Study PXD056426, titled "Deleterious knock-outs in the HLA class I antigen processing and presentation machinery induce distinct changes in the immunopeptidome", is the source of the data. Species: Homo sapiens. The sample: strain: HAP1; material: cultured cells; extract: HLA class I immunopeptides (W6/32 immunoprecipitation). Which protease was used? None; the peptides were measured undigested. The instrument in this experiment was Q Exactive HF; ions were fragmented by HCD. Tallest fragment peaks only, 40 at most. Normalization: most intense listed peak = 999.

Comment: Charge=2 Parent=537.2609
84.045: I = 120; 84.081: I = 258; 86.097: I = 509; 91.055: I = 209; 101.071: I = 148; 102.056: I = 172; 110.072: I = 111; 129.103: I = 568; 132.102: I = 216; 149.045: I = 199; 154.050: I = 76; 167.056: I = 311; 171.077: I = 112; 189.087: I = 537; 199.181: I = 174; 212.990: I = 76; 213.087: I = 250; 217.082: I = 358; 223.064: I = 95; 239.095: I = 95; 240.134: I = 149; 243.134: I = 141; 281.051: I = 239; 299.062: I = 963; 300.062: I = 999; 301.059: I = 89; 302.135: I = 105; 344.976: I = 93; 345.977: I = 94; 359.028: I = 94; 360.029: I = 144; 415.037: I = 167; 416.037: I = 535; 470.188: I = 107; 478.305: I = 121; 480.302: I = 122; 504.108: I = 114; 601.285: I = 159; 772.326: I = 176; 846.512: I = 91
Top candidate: SEQKPENEL, strong
PTMs: none; Formula: C44H72N12O19; Share of listed intensity explained: 29%; Bond coverage: 3 of 8; Protein match: Probable JmjC domain-containing histone demethylation protein 2C (JMJD1C, Q15652); Protein positions: 393-401; Species: Homo sapiens; Precursor neutral mass: 1072.507 Da; Order not fixed by the main ion series: S1-E2, Q3-K4, P5-E8
Peak labels: imm E-H2O at 84.045 | imm K-NH3 at 84.081 | imm L/I at 86.097 | imm Q at 101.071 | imm E at 102.056 | y1 at 132.102 | a2 at 189.087 | b2 at 217.082 | y2-H2O at 243.134 | internal PENE at 470.188 | y5 at 601.285